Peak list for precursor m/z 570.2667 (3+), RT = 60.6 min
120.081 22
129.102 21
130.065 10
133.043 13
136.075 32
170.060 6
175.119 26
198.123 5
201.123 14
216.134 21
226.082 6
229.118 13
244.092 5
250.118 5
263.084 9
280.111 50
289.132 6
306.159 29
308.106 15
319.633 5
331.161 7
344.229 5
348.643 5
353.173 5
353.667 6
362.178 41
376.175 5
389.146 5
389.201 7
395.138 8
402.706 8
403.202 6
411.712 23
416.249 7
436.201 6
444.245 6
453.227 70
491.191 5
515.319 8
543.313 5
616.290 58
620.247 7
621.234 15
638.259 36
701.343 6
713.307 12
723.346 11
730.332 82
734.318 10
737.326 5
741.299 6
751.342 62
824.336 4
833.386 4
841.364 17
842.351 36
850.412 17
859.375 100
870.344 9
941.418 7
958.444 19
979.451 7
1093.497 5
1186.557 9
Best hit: C(+57.02)FSKDIVENYFMR 0.99
Molecular formula: C76H113N19O22S2
Intensity explained: 81%
Backbone bonds with an ion: 11 of 12
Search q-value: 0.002
Protein: Transcription intermediary factor 1-beta (TRIM28, Q13263)
Residues: 124-136
Neutral mass: 1707.778 Da
Residues whose order the peaks leave open: C1-F2
Ions assigned: {"120.081": "F immonium", "133.043": "a1", "136.075": "Y immonium", "175.119": "y1", "198.123": "internal-SK-H2O", "201.123": "internal-DI-CO", "216.134": "internal-SK", "226.082": "internal-EN-H2O", "229.118": "internal-DI", "244.092": "internal-EN", "280.111": "a2", "289.132": "y2-NH3", "306.159": "y2", "308.106": "b2", "319.633": "b5^2", "331.161": "internal-SKD", "376.175": "b6^2", "395.138": "b3", "436.201": "y3-NH3", "444.245": "internal-SKDI", "453.227": "y3", "616.290": "y4", "620.247": "b5-H2O", "621.234": "b5-NH3", "638.259": "b5", "701.343": "y11^2", "713.307": "y5-NH3", "723.346": "a6", "730.332": "y5", "734.318": "b6-NH3", "751.342": "b6", "833.386": "b7-NH3", "841.364": "y6-H2O", "842.351": "y6-NH3", "850.412": "b7", "859.375": "y6", "941.418": "y7-NH3", "958.444": "y7", "979.451": "b8", "1093.497": "b9", "1186.557": "y9"}

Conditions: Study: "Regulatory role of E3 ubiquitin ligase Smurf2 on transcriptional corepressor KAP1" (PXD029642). Sample species: Homo sapiens. Sample details: strain: HEK293T; material: cells; genotype: FLAG-KAP1 overexpression. The proteins were cleaved with trypsin. Data were collected with HCD fragmentation on Q Exactive.